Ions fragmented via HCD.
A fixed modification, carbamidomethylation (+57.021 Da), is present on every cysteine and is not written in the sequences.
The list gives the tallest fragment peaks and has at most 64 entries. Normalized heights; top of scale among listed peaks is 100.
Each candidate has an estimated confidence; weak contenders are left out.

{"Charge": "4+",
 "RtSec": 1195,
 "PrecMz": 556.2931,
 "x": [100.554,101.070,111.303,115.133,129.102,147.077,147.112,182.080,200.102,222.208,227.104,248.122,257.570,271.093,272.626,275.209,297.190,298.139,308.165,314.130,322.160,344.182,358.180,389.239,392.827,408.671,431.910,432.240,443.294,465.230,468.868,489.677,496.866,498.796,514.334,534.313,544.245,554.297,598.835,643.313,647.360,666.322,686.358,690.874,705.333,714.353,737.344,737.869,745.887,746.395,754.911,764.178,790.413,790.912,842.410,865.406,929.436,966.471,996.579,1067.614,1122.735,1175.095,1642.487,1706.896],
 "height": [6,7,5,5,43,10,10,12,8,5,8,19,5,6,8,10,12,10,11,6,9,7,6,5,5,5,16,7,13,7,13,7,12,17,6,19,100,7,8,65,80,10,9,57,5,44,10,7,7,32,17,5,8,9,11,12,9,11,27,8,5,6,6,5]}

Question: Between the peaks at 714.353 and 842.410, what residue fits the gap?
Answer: The spacing of 128.057 matches glutamine (Q), whose residue mass is 128.059.

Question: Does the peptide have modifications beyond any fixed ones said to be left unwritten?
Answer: Nope.

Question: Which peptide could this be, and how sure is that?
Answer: GRNTDVAQSPEAPKQEAPAKK - 99%

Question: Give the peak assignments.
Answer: 101.070 -> immonium Q; 129.102 -> y1-18; 147.112 -> y1; 200.102 -> int(AQ); 227.104 -> int(PE); 272.626 -> b5^2+; 275.209 -> y2; 297.190 -> int(APK); 298.139 -> int(PEA); 322.160 -> b6^2+; 431.910 -> y12^3+; 443.294 -> y4; 465.230 -> b9^2+; 498.796 -> y9^2+; 514.334 -> y5; 534.313 -> y10^2+; 544.245 -> b5; 598.835 -> y11^2+; 643.313 -> b6; 647.360 -> y12^2+; 686.358 -> a7; 690.874 -> y13^2+; 714.353 -> b7; 745.887 -> y14-18^2+; 746.395 -> y14-17^2+; 754.911 -> y14^2+; 790.413 -> y15^2+; 790.912 -> y15^2+ isotope; 842.410 -> b8; 929.436 -> b9; 996.579 -> y9; 1067.614 -> y10

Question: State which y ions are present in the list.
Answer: y1, y2, y4, y5, y9, y10, y11, y12, y13, y14 and y15.